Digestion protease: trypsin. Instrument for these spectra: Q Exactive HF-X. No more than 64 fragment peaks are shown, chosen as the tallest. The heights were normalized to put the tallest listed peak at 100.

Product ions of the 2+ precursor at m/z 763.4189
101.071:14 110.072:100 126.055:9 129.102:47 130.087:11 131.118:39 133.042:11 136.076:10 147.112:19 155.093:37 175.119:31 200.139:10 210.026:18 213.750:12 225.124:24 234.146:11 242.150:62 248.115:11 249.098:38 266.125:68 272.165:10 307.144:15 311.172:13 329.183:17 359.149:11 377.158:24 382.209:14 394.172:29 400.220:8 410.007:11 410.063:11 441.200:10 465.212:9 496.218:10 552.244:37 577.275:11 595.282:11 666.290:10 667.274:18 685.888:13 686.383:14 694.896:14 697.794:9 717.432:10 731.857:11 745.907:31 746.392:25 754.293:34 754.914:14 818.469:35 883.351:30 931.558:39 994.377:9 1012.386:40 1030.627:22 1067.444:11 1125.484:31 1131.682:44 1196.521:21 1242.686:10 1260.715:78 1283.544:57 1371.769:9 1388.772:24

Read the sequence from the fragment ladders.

Precursor neutral mass is 1524.823 Da (m/z 763.4189, charge state 2+).

Take water plus a proton (19.018) as the start and read the y series from the C-terminus:
y1 175.119: +156.101 = R
y(n) 717.432: +542.313 = an unassigned stretch
y(n) 818.469: +101.037 = T
y(n) 931.558: +113.089 = L/I
y(n) 1030.627: +99.069 = V
y(n) 1131.682: +101.055 = T
y(n) 1260.715: +129.033 = E
y(n) 1388.772: +128.057 = Q
Going from the last y ion to the whole peptide (MH+): 137.06 = H

We read the b series from the N-terminus, starting from a proton (1.007):
b2 266.125: +265.118 = a gap consistent with H + Q
b4 496.218: +230.093 = a gap consistent with E + T, or M + V
b5 595.282: +99.064 = V

From these steps alone: HQETVLT(542.313 Da)R. L stands for leucine or isoleucine, which have the same mass.

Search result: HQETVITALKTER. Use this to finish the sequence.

The gap of 542.313 is ALKTE, calculated 542.306.
Calculated mass 1524.826 Da; observed 1524.823 Da.

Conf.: 99%
Fragment ions: immonium H (110.072) | y(11) (1260.715) | b(2) (266.125) | y(10) (1131.682) | y(8) (931.558) | b(2)-NH3 (249.098) | y(7) (818.469) | y(1) (175.119) | b(3)-H2O (377.158) | y(12) (1388.772) | y(9) (1030.627) | immonium Q (101.071) | p-NH3++ (754.914) | y(12)-NH3++ (686.383) | y(12)++ (694.896) | y(12)-H2O++ (685.888) | b(2)-H2O (248.115) | b(5)-H2O (577.275) | b(5) (595.282) | y(6) (717.432) | y(11)-H2O (1242.686) | b(4) (496.218) | y(12)-NH3 (1371.769)